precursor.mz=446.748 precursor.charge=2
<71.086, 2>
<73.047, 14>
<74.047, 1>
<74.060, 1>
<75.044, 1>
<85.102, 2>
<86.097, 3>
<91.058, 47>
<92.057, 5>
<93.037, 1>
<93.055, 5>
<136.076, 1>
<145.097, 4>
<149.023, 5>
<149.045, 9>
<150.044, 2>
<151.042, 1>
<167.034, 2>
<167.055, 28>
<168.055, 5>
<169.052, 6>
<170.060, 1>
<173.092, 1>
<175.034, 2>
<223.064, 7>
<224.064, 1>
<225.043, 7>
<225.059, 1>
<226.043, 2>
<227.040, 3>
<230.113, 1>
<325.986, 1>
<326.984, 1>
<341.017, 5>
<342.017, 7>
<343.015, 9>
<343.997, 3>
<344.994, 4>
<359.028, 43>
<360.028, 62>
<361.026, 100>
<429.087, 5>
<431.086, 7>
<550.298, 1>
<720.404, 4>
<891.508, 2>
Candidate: TAGLEVFR
Probability: 0.90
PTMs: none; Calculated mass: 891.4814 Da; Explained intensity: 4%; Protein match: Putative digeranylgeranylglycerophospholipid reductase (NVIE_012510, A0A060HFV5); Protein positions: 377-384; Neutral mass: 891.481 Da; Order taken from the database: T1-A2, E5-R8
Peak labels: {"550.298": "y4", "720.404": "y6", "173.092": "b2", "230.113": "b3", "74.060": "a1", "145.097": "a2", "86.097": "imm L/I"}

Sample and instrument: Derived from Nitrososphaera viennensis EN76. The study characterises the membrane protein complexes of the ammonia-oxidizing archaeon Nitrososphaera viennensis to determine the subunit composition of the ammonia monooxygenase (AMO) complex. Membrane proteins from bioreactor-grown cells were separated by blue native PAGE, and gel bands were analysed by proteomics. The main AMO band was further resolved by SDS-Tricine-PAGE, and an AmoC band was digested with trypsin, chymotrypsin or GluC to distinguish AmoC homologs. Sample conditions: strain: EN76; material: membrane fraction; medium: freshwater medium with ammonium chloride and pyruvate; setting: continuous bioreactor culture; extract: n-dodecyl-beta-D-maltoside solubilised membrane proteins, gel bands. Protease: trypsin. Instrument used: Q Exactive HF. Peaks come from MaxQuant's processed lists, in which most multiply charged fragments are given as 1+.